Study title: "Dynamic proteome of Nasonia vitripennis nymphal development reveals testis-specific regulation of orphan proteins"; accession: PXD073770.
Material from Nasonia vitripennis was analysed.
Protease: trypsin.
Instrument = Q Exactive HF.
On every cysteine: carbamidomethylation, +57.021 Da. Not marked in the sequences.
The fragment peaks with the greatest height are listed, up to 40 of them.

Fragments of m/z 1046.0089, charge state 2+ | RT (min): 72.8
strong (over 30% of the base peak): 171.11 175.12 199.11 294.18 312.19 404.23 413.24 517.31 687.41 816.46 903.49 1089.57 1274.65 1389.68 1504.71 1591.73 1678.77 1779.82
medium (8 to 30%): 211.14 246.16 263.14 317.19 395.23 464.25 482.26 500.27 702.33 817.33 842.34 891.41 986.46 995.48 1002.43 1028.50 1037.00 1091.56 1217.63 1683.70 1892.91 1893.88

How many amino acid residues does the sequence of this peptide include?
A total of 20 residues.

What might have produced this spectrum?
TPLTSSDDGQWSEGLISAAR
Match confidence: 90%

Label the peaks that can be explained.
903.49 [y9+] | 1678.77 [y16+] | 404.23 [y4+] | 1089.57 [y10+] | 1274.65 [y12+] | 1779.82 [y17+] | 312.19 [b3+] | 687.41 [y7+] | 1591.73 [y15+] | 1389.68 [y13+] | 199.11 [b2+] | 413.24 [b4+] | 517.31 [y5+] | 171.11 [a2+] | 1504.71 [y14+] | 816.46 [y8+] | 175.12 [y1+] | 294.18 [b3-H2O+] | 1037.00 [parent-H2O++] | 246.16 [y2+] | 395.23 [b4-H2O+] | 995.48 [y19++] | 1892.91 [y18+] | 317.19 [y3+] | 211.14 [int(PL)] | 1002.43 [b10+] | 482.26 [b5-H2O+] | 1217.63 [y11+] | 702.33 [b7+] | 500.27 [b5+] | 986.46 [y19-H2O++]

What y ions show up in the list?
y1, y2, y3, y4, y5, y7, y8, y9, y10, y11, y12, y13, y14, y15, y16, y17, y18 and y19.

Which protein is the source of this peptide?
Talin-1 (A0A7M7H5R8), residues 2401 to 2420.

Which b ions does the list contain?
b2, b3, b4, b5, b7 and b10.

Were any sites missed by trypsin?
Count: 0.